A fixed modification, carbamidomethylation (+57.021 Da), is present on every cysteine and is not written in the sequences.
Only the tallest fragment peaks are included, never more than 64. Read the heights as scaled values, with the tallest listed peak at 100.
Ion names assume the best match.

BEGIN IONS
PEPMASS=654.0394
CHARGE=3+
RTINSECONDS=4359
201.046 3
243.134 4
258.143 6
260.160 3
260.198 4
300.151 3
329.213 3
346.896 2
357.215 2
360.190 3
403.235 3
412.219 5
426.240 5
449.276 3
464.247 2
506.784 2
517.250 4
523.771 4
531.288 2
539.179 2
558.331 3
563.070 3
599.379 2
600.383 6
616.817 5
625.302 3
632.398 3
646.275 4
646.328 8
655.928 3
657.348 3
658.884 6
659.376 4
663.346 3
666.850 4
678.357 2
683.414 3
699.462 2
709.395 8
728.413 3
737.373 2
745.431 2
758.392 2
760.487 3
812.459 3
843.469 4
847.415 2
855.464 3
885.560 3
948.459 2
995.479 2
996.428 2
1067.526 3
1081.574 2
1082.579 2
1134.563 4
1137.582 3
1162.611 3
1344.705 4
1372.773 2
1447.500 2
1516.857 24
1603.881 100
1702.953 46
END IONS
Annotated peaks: y2 260.198, y5 599.379, y11²⁺ 658.884, y12²⁺ 709.395, y13 1516.857, y14 1603.881, y15 1702.953, b3 258.143, b4 357.215, y15-NH3²⁺ 843.469, b5-H2O 426.240, b11-H2O 1081.574, b11-NH3 1082.579, b13-NH3 1344.705, b14-NH3²⁺ 737.373, internal-PYV 360.190
ID: SGLVSVTMARPYVEPILK
Est. probability: 90%
Precursor mass error: +5.1 ppm
Intensity explained: 60%
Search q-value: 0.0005

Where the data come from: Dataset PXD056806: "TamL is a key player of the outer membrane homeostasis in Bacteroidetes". Taxon: Flavobacterium johnsoniae. Experimental condition: medium: CYE medium. Protease for the digest: trypsin. Recorded on timsTOF Pro.